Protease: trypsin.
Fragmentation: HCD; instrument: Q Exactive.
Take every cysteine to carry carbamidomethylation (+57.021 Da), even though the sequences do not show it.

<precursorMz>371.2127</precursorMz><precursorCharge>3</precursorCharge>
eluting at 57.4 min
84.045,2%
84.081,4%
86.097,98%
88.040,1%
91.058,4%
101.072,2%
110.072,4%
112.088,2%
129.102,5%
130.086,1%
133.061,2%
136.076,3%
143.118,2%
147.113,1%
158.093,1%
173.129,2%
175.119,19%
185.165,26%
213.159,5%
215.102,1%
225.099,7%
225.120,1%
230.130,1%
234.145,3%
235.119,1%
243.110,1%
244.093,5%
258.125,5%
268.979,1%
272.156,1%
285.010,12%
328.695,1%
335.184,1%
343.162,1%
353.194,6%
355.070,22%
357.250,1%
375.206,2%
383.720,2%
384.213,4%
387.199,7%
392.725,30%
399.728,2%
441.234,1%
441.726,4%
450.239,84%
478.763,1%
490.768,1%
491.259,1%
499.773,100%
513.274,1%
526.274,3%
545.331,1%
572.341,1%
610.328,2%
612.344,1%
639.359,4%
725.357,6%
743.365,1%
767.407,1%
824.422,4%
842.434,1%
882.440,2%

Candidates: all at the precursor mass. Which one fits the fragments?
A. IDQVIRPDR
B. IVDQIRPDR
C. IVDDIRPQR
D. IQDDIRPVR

B, which is IVDQIRPDR.

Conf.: 99%
Fragment matches: 84.045 = imm Q-NH3; 86.097 = imm L/I; 88.040 = imm D; 101.072 = imm Q; 112.088 = imm R-NH3; 158.093 = y1-NH3; 175.119 = y1; 185.165 = a2; 213.159 = b2; 215.102 = int(VD); 244.093 = int(DQ); 272.156 = y4(2+); 328.695 = y5(2+); 343.162 = int(VDQ); 383.720 = y6-H2O(2+); 384.213 = y6-NH3(2+); 387.199 = y3; 392.725 = y6(2+); 441.234 = y7-H2O(2+); 441.726 = y7-NH3(2+); 450.239 = y7(2+); 490.768 = y8-H2O(2+); 491.259 = y8-NH3(2+); 499.773 = y8(2+); 513.274 = int(DQIR); 526.274 = y4-NH3; 639.359 = y5-NH3; 882.440 = y7-NH3